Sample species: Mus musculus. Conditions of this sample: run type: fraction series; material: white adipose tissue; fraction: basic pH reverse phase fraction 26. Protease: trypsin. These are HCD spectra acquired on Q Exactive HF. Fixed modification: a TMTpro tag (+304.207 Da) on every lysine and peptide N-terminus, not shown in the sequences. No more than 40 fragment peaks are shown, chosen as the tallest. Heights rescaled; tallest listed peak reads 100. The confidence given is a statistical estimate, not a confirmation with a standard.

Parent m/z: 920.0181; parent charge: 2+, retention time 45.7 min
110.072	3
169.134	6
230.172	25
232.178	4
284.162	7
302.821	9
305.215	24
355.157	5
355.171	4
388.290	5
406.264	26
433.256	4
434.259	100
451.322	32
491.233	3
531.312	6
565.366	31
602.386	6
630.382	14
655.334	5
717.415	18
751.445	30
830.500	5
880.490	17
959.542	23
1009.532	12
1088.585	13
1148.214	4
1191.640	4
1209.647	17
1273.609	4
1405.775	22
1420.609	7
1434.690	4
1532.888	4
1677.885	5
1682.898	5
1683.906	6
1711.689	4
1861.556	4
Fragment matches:
mz,ion
434.26,b1
451.32,y1
565.37,y2
751.45,y3
406.26,a1
305.22,whole tag
959.54,b6
1405.78,y9
717.42,b4
1209.65,y7
880.49,y4
630.38,b3
1088.59,b7
1009.53,y5
284.16,int(PVS)
602.39,a3
531.31,b2
655.33,int(PVSLEE)
830.50,b5
1191.64,y7-H2O
Best candidate: EPVSLEEWNK (high, 99%)
Formula: C71[13C]14H133N15[15N]4O25; Matched intensity: 78%; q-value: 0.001; From protein: TBC1 domain family member 15 (Tbc1d15, Q9CXF4); Protein positions: 298-307; Observed mass: 1838.022 Da